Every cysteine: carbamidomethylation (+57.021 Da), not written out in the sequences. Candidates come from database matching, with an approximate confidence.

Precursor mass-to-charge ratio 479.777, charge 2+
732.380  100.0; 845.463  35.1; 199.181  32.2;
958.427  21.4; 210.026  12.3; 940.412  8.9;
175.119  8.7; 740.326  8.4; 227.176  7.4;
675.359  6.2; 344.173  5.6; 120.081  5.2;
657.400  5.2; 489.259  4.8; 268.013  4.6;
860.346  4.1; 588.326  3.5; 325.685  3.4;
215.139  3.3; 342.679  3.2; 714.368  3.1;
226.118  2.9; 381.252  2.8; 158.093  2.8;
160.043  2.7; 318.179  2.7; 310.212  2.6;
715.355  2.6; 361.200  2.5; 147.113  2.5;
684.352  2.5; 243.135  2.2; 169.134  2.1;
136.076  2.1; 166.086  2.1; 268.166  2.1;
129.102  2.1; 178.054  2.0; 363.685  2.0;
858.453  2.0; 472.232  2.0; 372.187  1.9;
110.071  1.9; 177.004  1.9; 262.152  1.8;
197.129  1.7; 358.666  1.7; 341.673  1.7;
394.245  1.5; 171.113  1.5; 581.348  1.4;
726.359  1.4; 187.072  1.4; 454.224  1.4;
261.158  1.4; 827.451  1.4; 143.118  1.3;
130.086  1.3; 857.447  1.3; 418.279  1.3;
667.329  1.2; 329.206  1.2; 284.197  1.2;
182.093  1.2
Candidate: ILGSVQWR [99%]
Modifications: none
Formula: C44H71N13O11
Intensity explained: 61%
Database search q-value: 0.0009
Protein: Midasin (Mdn1, A2ANY6)
Residues: 2712-2719
Organism: Mus musculus
Neutral mass: 957.539 Da
Stretches of unproven order: none
Assigned peaks:
732.380,y6+
845.463,y7+
199.181,a2+
175.119,y1+
227.176,b2+
675.359,y5+
344.173,y2-NH3+
489.259,y3+
588.326,y4+
714.368,y6-H2O+
158.093,y1-NH3+
715.355,y6-NH3+
361.200,y2+
472.232,y3-NH3+
372.187,internal-GSVQ
171.113,internal-LG
827.451,y7-H2O+
143.118,internal-LG-CO
284.197,b3+

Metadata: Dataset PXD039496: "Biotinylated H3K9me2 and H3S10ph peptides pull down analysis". The origin of the sample is Mus musculus. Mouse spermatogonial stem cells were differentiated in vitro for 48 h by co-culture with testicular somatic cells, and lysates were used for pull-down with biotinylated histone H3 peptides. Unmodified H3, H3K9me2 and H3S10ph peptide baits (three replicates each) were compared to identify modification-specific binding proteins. The sample: strain: EGFP-SSC cell line; material: spermatogonial stem cell lysate; treatment: H3S10ph peptide bait; time: 48 h differentiation co-culture; extract: biotin-streptavidin peptide pull-down, on-bead digest. The proteins were cleaved with trypsin. Note that the instrument was Orbitrap Fusion Lumos. Multiply charged fragments may be listed at their singly charged m/z, since the data were charge-deconvoluted.